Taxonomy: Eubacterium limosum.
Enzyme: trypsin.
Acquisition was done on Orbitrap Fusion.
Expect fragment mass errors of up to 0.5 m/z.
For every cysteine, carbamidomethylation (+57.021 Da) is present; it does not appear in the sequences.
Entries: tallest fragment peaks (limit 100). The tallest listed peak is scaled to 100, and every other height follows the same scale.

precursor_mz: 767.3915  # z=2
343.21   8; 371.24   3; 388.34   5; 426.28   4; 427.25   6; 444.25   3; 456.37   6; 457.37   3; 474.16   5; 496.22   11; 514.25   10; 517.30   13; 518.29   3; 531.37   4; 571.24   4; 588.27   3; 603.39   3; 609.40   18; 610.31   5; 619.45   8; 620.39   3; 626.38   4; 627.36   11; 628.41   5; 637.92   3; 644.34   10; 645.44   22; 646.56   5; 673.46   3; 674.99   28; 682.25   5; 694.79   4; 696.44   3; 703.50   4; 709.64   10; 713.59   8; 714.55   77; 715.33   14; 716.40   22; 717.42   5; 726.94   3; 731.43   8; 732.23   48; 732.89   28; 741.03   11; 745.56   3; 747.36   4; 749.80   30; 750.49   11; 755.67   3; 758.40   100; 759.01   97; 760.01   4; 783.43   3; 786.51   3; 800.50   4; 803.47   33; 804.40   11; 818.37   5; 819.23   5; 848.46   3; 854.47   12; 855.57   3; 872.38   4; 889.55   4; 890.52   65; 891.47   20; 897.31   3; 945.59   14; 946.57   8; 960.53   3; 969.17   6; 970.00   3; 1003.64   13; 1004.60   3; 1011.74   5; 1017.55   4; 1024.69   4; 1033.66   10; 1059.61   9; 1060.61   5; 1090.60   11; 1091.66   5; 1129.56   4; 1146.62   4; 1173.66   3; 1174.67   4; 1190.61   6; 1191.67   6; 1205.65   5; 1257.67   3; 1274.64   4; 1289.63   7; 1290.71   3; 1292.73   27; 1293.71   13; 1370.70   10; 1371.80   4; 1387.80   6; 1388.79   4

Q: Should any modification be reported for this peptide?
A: No, none to report.

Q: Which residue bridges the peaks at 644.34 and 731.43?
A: Observed 87.09, residue mass 87.03, matched to serine (S).

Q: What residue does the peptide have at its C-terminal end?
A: The residue is lysine (K).

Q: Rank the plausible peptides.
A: QISDSLSSAQEQIK - firm

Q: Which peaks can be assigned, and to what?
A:
mz,ion
371.24,y3-NH3
388.34,y3
426.28,b4-H2O
427.25,b4-NH3
444.25,b4
514.25,b5-NH3
517.30,y4
518.29,y4 iso1
531.37,b5
603.39,y11²⁺
626.38,b6-H2O
627.36,b6-NH3 or y5-H2O
644.34,b6
645.44,y5
646.56,y5 iso1
716.40,y6
717.42,y6 iso1
731.43,b7
758.40,prec-H2O²⁺
786.51,y7-NH3
800.50,b8-H2O
803.47,y7
804.40,y7 iso1
818.37,b8
889.55,b9
890.52,y8
891.47,y8 iso1
1003.64,y9
1004.60,y9 iso1
1017.55,b10
1090.60,y10
1091.66,y10 iso1
1129.56,b11-NH3
1146.62,b11
1205.65,y11
1257.67,b12-NH3
1292.73,y12
1293.71,y12 iso1
1370.70,b13-NH3
1371.80,b13-NH3 iso1